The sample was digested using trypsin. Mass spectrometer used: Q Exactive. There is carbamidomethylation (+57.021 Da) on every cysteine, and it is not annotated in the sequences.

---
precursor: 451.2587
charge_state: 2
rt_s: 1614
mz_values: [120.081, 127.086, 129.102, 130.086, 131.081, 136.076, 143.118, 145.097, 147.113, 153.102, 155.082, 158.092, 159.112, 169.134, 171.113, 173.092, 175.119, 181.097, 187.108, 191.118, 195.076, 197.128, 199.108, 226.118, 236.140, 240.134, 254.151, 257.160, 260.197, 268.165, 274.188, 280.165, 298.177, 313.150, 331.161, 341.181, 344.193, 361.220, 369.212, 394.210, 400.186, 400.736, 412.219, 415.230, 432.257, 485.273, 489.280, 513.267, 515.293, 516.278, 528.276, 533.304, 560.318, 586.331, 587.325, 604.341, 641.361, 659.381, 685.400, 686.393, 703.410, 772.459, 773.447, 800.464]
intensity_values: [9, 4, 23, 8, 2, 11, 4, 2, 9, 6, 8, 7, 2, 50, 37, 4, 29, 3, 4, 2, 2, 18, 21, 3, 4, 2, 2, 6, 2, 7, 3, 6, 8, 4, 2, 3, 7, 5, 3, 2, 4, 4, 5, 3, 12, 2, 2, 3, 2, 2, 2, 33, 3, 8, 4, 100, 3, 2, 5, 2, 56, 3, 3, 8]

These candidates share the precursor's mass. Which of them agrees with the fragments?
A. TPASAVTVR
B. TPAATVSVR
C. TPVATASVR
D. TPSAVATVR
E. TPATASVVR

(C)
Per candidate, the matched b and y ions number 6 for A, 8 for B, 12 for C, 6 for D and 6 for E.

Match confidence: 0.99
Labelled peaks: {"604.341": "y6", "703.410": "y7", "169.134": "internal PV-CO", "171.113": "a2", "533.304": "y5", "175.119": "y1", "199.108": "b2", "197.128": "internal PV", "432.257": "y4", "586.331": "y6-H2O", "155.082": "internal AT-H2O", "298.177": "b3", "800.464": "y8", "158.092": "y1-NH3", "344.193": "y3-NH3", "268.165": "internal PVA", "257.160": "y2-NH3", "280.165": "b3-H2O", "685.400": "y7-H2O", "361.220": "y3", "400.736": "y8²⁺", "173.092": "internal AT", "187.108": "internal SV", "181.097": "b2-H2O", "369.212": "b4", "415.230": "y4-NH3", "274.188": "y2", "145.097": "internal AT-CO", "159.112": "internal SV-CO", "331.161": "internal ATAS", "515.293": "y5-H2O", "516.278": "y5-NH3"}